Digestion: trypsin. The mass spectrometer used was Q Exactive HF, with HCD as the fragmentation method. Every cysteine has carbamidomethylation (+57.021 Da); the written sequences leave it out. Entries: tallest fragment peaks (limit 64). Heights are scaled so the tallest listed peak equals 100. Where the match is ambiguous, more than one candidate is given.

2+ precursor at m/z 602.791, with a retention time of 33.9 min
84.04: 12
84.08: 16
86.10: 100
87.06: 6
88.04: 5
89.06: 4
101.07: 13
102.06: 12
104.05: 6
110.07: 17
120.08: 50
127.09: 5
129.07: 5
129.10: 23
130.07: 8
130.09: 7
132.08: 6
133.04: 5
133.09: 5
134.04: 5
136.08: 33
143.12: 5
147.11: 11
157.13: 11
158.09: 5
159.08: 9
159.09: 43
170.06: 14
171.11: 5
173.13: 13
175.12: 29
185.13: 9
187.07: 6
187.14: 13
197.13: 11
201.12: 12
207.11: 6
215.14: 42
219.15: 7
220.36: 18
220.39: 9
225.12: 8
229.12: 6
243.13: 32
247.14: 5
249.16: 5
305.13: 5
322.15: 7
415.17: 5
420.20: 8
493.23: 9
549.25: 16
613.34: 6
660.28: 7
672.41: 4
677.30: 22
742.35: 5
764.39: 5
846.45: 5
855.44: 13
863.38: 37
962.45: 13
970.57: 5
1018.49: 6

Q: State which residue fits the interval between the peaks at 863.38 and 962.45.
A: The step is 99.07; valine (V) has residue mass 99.07 and matches it.

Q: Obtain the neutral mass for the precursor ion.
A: Mass (neutral) 1203.567 Da, computed as (m/z − 1.00728) × 2.

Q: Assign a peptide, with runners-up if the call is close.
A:
1) ELVWQEMNR (confidence 0.99)

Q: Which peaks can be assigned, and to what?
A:
immonium E-H2O 84.04
immonium L/I 86.10
immonium N 87.06
immonium Q 101.07
a1 102.06
immonium M 104.05
y1-NH3 158.09
immonium W 159.09
y1 175.12
a2 215.14
b2-H2O 225.12
b2 243.13
y3 420.20
y4 549.25
y5-NH3 660.28
y5 677.30
y6 863.38
y7 962.45

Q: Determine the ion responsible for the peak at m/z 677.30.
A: m/z 677.30 is assigned as y5, that is, the last 5 residues (QEMNR), charge 1+.

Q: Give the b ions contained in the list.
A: b2.

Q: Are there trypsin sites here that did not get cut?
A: None were missed.

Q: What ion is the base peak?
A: The peak at m/z 86.10 is the ion immonium L/I, which here means the immonium ion of leucine or isoleucine.